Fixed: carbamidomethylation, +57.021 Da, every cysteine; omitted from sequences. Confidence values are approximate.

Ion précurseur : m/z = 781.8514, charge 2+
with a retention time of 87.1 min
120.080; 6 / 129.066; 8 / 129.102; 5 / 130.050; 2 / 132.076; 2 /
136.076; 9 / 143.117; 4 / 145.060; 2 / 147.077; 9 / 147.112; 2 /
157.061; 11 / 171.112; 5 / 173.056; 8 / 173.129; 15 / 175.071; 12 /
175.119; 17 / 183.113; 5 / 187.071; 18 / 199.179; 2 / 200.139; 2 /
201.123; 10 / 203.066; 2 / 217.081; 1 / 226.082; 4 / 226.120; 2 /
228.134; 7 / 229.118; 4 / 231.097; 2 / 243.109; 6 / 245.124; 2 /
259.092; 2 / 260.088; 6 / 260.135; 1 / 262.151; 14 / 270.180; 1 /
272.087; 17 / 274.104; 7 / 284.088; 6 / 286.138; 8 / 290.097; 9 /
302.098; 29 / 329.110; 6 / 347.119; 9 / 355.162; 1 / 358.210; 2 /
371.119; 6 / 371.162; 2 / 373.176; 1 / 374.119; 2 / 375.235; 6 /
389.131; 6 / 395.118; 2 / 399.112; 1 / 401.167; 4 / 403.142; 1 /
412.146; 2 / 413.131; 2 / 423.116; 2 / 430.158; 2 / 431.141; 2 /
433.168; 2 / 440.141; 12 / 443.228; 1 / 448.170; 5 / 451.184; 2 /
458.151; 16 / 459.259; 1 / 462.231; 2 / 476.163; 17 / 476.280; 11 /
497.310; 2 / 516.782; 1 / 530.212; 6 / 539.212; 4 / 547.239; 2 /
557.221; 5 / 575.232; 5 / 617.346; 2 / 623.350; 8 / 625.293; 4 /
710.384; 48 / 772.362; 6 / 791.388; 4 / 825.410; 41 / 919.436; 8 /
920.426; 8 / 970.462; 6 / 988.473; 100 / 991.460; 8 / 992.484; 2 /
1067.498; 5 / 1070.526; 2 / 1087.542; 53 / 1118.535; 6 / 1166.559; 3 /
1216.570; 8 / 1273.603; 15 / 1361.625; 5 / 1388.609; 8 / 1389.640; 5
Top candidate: SSDGEVYDSFTISR
Est. probability: 99%
Modifications: none; Formula: C66H99N17O27; Matched intensity: 74%; Bond coverage: 12 of 13
Peak assignments: 120.080 -> F immonium, 136.076 -> Y immonium, 145.060 -> int DG-CO, 147.077 -> a2, 157.061 -> b2-H2O, 173.056 -> int DG, 173.129 -> int IS-CO, 175.071 -> b2, 175.119 -> y1, 183.113 -> int IS-H2O, 187.071 -> int GE, 201.123 -> int IS, 203.066 -> int SD, 229.118 -> int EV, 245.124 -> y2-NH3, 260.088 -> int SDG, 262.151 -> y2, 272.087 -> b3-H2O, 284.088 -> int DGE-H2O, 286.138 -> int GEV, 290.097 -> b3, 302.098 -> int DGE, 329.110 -> b4-H2O, 347.119 -> b4, 358.210 -> y3-NH3, 375.235 -> y3, 389.131 -> int SDGE, 401.167 -> int DGEV, 448.170 -> a5, 451.184 -> int DSFT, 458.151 -> b5-H2O, 459.259 -> y4-NH3, 476.163 -> b5, 476.280 -> y4, 547.239 -> a6, 557.221 -> b6-H2O, 575.232 -> b6, 623.350 -> y5, 710.384 -> y6, 825.410 -> y7, 970.462 -> y8-H2O, 988.473 -> y8, 1070.526 -> y9-NH3, 1087.542 -> y9, 1273.603 -> y11

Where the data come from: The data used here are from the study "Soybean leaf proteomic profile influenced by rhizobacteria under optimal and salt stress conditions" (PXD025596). The biological source of the sample is Glycine max. Protease for the digest: trypsin. Note that the instrument was Q Exactive HF.